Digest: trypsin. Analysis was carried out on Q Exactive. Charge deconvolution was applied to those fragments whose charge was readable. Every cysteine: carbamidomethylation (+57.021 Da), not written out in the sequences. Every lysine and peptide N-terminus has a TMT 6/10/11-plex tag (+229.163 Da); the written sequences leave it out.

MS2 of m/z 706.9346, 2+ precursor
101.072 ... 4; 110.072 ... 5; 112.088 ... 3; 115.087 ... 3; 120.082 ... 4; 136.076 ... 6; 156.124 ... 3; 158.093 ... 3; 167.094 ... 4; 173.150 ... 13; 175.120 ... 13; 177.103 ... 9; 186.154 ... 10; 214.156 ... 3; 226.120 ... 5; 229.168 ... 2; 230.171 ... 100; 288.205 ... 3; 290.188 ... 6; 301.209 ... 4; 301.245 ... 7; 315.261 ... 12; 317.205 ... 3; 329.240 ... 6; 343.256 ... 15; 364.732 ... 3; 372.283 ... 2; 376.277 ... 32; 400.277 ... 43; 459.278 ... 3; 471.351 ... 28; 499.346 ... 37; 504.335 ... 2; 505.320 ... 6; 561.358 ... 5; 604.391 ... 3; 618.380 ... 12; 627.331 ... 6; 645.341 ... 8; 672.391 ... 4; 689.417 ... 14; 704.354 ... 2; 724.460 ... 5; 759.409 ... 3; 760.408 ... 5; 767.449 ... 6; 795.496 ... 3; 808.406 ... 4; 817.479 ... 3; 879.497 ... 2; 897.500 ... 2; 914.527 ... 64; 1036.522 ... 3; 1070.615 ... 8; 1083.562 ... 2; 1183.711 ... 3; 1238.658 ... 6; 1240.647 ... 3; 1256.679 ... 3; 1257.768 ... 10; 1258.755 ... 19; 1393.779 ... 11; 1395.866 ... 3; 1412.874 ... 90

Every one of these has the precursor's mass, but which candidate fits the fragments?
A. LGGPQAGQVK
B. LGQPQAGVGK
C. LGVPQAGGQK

Candidate C.

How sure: 0.99
Peaks accounted for:
- cleaved tag, 230.171
- precursor, 1412.874
- y7, 914.527
- b2, 400.277
- b3, 499.346
- y1, 376.277
- a3, 471.351
- b1, 343.256
- y5, 689.417
- y4, 618.380
- a1, 315.261
- y9, 1070.615
- int(PQ), 226.120
- y3, 561.358
- b5, 724.460
- imm Q, 101.072
- y5-17, 672.391
- y6, 817.479
- b6, 795.496
- y2, 504.335
- a2, 372.283
- y7-17, 897.500